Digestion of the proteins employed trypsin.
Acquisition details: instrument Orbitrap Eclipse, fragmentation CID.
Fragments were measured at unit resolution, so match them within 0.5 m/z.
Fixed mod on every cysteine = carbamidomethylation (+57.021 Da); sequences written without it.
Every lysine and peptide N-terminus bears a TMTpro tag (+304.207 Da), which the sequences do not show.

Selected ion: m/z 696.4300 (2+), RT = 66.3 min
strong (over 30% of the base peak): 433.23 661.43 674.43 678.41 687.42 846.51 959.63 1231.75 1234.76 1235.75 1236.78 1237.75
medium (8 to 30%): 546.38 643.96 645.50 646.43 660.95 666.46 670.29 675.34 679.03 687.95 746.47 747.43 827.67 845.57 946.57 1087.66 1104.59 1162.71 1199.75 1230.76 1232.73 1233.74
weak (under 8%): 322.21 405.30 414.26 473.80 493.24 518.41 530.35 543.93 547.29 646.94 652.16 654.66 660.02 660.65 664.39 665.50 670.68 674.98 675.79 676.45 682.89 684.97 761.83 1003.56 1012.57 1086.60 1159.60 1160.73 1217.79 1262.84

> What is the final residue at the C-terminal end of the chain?
Arginine [R].

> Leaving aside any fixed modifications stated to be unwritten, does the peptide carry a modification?
Modifications to report: none.

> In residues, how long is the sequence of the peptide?
Residue count: 10.

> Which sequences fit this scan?
QIVTVTGTLR 99%

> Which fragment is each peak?
m/z 646.43: y6
m/z 747.43: y7 +T
m/z 846.51: y8 +V
m/z 959.63: y9 +I
m/z 433.23: b1 +Q
m/z 546.38: b2 +I
m/z 645.50: b3 +V
m/z 746.47: b4 +T
m/z 845.57: b5 +V
m/z 946.57: b6 +T
m/z 1003.56: b7 +G
m/z 1104.59: b8 +T
m/z 1217.79: b9 +L
m/z 530.35: y5-NH3
m/z 1086.60: b8-H2O
m/z 1087.66: b8-NH3
m/z 1199.75: b9-H2O
m/z 405.30: a1
m/z 518.41: a2
m/z 687.42: prec-H2O 2+

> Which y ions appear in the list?
y6, y7, y8 and y9.

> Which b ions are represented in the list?
b1, b2, b3, b4, b5, b6, b7, b8 and b9.

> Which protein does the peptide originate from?
DNA-binding protein (KY5_6005, A0A291QHU6), residues 36 to 45.

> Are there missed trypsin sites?
None.